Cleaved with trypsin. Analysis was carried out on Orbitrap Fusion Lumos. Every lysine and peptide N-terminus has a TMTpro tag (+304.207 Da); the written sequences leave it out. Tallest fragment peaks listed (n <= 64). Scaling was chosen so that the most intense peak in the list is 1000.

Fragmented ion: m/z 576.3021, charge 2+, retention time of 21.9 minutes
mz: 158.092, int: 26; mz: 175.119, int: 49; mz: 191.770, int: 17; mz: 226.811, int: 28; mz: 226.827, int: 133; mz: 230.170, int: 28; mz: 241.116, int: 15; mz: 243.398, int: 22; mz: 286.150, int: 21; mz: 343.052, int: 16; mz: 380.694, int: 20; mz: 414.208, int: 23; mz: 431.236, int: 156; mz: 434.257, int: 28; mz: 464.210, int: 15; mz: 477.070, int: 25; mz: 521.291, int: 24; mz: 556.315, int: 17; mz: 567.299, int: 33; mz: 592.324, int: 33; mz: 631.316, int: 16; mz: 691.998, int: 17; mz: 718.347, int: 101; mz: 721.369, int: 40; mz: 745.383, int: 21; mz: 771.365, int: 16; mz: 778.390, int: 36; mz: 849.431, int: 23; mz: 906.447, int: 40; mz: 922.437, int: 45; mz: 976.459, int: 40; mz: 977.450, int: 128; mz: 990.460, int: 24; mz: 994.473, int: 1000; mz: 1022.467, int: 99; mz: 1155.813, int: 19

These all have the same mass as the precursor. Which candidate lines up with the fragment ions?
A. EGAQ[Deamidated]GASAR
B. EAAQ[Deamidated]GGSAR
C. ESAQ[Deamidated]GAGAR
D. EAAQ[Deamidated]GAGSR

ESAQ[Deamidated]GAGAR, labeled C. b and y ions with a match: 4 for A, 4 for B, 11 for C and 3 for D.

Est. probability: 0.99
Fragment matches:
175.119 → y1
431.236 → y5
631.316 → y7
718.347 → y8
434.257 → b1
521.291 → b2
592.324 → b3
721.369 → b4
778.390 → b5
849.431 → b6
906.447 → b7
158.092 → y1-NH3
286.150 → y3-NH3
414.208 → y5-NH3
567.299 → p-H2O++